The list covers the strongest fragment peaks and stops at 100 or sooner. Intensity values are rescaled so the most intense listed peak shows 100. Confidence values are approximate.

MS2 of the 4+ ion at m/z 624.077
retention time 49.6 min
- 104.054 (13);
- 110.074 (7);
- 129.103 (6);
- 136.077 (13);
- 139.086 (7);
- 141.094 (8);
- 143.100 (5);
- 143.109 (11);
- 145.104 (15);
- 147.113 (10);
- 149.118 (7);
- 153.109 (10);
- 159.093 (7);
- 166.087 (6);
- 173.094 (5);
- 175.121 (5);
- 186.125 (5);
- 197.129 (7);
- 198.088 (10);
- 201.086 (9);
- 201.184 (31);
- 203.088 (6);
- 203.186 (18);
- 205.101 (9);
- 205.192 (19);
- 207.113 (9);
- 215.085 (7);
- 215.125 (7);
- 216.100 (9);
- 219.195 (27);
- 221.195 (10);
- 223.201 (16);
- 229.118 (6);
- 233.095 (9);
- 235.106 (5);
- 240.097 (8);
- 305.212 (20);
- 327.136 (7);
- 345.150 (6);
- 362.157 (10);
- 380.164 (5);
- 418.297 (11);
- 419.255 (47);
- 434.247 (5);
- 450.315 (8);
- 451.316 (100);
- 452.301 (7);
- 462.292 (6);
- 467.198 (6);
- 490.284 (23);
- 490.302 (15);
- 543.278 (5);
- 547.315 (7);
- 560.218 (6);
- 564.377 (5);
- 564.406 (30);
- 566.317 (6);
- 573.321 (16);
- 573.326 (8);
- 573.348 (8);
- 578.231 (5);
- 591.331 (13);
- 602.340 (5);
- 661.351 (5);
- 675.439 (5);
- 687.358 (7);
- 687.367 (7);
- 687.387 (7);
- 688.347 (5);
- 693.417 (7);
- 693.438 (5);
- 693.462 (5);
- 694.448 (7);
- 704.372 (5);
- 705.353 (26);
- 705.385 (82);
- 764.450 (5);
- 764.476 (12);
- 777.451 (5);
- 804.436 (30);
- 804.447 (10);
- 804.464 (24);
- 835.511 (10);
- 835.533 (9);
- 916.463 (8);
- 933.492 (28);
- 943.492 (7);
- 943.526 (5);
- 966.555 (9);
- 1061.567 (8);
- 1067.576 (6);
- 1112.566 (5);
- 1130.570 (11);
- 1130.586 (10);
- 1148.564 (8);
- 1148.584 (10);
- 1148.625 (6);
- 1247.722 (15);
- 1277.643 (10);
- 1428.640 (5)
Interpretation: [+304.2054]-NATNVEQSFMTMAAEIK[+304.2054]
Confidence: 98%
Formula: C93[13C]14H177N27[15N]2O34S2
Calculated monoisotopic mass: 2492.2865 Da
Explained intensity: 41%
Neutral mass: 2492.279 Da
Residues whose order the peaks leave open: F9-T11
Fragment annotation: y1 at 451.316 | b4 at 705.385 | b1 at 419.255 | y2 at 564.406 | b6 at 933.492 | b2 at 490.284 | tag ion at 305.212 | b3 at 591.331 | imm. M at 104.054 | y4 at 764.476 | b8-18 at 1130.570 | b8 at 1148.584 | b5 at 804.447 | b9-18 at 1277.643 | y5 at 835.511 | y6 at 966.555 | b3-18 at 573.326 | b7 at 1061.567 | b6-17 at 916.463 | b4-18 at 687.367 | a2 at 462.292 | y3-18 at 675.439 | y3 at 693.438 | int FMT at 380.164 | b4-17 at 688.347

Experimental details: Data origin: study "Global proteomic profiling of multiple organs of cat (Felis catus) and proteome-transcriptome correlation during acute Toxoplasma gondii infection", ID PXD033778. Organism: Felis catus. Experimental condition: time: 7 days post-infection. Proteolytic enzyme: trypsin. For these measurements the instrument was TripleTOF 5600.